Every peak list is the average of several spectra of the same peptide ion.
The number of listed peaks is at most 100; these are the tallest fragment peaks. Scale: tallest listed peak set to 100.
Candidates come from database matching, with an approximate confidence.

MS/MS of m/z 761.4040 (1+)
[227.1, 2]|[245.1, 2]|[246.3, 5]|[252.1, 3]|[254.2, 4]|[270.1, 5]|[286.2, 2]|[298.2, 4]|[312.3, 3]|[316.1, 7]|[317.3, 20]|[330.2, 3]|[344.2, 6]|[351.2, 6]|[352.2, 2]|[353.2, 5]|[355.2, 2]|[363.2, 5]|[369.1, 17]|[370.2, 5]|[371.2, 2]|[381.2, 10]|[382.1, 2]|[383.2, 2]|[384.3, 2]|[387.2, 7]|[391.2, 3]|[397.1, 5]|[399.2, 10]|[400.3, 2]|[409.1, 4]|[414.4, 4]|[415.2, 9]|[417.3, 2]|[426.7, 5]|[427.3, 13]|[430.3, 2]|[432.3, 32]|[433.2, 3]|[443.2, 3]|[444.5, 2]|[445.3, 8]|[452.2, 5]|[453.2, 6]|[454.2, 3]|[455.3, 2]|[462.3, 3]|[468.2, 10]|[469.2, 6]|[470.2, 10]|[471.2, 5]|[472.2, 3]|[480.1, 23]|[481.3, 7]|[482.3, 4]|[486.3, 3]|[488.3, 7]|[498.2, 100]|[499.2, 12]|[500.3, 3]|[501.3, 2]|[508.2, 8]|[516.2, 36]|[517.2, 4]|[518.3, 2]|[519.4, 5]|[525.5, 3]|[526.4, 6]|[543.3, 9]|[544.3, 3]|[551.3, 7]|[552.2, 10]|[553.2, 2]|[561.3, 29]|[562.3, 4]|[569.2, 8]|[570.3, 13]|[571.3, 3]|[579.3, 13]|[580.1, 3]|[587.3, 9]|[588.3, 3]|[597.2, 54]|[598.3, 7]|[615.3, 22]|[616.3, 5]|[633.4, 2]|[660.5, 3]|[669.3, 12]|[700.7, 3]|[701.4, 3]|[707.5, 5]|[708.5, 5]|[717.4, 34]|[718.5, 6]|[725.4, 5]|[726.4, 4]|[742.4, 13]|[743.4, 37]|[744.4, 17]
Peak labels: 317.3 (y3 +AVK), 432.3 (y4 +D), 561.3 (y5 +E), 445.3 (b4), 516.2 (b5 +A), 615.3 (b6 +V), 415.2 (y4-NH3), 543.3 (y5-H2O), 498.2 (b5-H2O), 597.2 (b6-H2O), 587.3 (a6), 743.4 (precursor-H2O), 433.2 (y4 isotope), 499.2 (b5-H2O isotope), 517.2 (b5 isotope), 544.3 (y5-H2O isotope), 562.3 (y5 isotope), 598.3 (b6-H2O isotope), 616.3 (b6 isotope)
Suggested sequence: TVEDAVK
How sure: 99%
Mods: none | Calculated mass: 760.3967 Da | From protein: Integration host factor subunit beta (ihfB, P0A6Y1) | Position in protein: 21-27 | Taxon: Escherichia coli | Residues the ladder does not order: T1-V2

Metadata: This one is from Escherichia coli. Precursors were fragmented using CID. Expect fragment mass errors of up to 0.5 m/z.